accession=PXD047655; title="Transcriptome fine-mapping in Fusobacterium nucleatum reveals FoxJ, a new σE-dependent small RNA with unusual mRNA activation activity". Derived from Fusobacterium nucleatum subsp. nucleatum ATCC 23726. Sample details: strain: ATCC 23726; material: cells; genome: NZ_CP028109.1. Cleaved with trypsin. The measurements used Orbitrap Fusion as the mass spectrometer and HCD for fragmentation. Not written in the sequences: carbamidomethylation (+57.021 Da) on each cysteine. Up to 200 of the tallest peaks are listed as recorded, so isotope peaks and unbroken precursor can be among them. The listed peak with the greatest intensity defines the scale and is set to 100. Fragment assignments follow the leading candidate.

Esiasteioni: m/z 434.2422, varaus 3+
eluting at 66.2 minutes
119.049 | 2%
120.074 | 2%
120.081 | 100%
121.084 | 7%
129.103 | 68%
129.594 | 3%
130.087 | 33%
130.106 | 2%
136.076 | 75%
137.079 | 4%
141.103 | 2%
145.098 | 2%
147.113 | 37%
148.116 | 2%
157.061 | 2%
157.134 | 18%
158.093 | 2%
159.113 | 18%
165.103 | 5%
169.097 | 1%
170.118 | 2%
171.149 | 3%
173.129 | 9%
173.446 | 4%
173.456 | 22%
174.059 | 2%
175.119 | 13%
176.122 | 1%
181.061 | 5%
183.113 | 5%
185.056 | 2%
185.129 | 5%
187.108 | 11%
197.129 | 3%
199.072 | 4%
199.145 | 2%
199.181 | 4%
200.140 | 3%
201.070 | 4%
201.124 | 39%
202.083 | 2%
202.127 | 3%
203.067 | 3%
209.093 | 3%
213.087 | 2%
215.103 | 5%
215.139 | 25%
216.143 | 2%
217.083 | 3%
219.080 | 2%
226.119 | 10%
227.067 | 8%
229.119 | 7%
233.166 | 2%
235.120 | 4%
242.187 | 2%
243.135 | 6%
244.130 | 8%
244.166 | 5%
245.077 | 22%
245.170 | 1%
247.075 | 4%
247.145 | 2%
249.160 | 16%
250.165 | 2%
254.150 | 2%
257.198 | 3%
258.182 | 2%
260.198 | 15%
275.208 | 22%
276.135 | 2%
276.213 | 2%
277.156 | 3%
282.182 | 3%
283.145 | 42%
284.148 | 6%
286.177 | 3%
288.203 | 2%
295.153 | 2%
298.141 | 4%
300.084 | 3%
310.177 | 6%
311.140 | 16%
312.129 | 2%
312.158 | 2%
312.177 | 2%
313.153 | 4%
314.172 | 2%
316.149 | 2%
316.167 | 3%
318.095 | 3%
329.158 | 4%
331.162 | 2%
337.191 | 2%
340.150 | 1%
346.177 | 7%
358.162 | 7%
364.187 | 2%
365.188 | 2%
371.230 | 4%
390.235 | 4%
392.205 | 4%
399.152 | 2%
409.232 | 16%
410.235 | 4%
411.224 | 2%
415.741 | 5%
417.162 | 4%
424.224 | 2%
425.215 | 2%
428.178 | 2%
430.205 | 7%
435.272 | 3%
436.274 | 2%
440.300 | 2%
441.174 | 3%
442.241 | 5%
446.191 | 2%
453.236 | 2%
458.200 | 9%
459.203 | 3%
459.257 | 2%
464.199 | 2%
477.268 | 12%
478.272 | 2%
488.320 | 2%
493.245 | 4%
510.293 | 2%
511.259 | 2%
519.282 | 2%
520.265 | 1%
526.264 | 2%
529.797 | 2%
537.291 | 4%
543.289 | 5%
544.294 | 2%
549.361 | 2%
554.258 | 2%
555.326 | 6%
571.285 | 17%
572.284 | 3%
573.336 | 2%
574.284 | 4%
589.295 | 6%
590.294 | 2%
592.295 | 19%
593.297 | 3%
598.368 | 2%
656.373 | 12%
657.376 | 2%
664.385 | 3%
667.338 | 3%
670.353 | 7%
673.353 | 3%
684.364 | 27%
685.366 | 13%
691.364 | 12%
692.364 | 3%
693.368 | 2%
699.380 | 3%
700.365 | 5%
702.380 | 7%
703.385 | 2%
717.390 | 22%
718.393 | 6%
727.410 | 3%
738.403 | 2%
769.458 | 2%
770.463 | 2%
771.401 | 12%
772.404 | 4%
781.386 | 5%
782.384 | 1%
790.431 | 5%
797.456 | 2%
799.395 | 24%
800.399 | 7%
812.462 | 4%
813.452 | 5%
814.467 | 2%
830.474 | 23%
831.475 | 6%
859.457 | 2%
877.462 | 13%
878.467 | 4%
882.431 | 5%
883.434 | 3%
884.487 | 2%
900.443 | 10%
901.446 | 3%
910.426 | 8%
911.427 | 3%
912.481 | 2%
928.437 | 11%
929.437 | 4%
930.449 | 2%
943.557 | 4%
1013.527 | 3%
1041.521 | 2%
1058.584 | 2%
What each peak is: 147.113 is y1 +K; 260.198 is y2 +I; 717.390 is y6; 830.474 is y7 +L; 415.741 is y7++; 943.557 is y8 +L; 1058.584 is y9 +D; 529.797 is y9++; 243.135 is b2 +LE; 358.162 is b3 +D; 797.456 is b7; 912.481 is b8 +D; 1041.521 is b9 +E; 129.103 is y1-H2O; 130.087 is y1-NH3; 242.187 is y2-H2O; 371.230 is y3-H2O; 699.380 is y6-H2O; 700.365 is y6-NH3; 812.462 is y7-H2O; 813.452 is y7-NH3; 340.150 is b3-H2O; 453.236 is b4-H2O; 215.139 is a2; 769.458 is a7; 884.487 is a8; 1013.527 is a9; 130.106 is y1-H2O iso1; 148.116 is y1 iso1; 216.143 is a2 iso1; 718.393 is y6 iso1; 770.463 is a7 iso1; 831.475 is y7 iso1
First choice: LEDLLGRDEIK, probability 99%
PTMs: none
Chemical formula: C56H97N15O20
Mass error: +1.0 ppm
Share of listed intensity explained: 22%
Bonds covered: 8 of 10
Protein match: Polysaccharide biosynthesis protein (cap5D, D5RFH5)
Position in protein: 257-267
Observed mass: 1299.705 Da
Likely also present: FYISVVDSDKK, 3+, precursor 434.23. Ions: 275.208 is y2; 311.140 is b2; 390.235 is y3; 424.224 is b3; 477.268 is y4; 511.259 is b4; 592.295 is y5; 691.364 is y6; 790.431 is y7; 877.462 is y8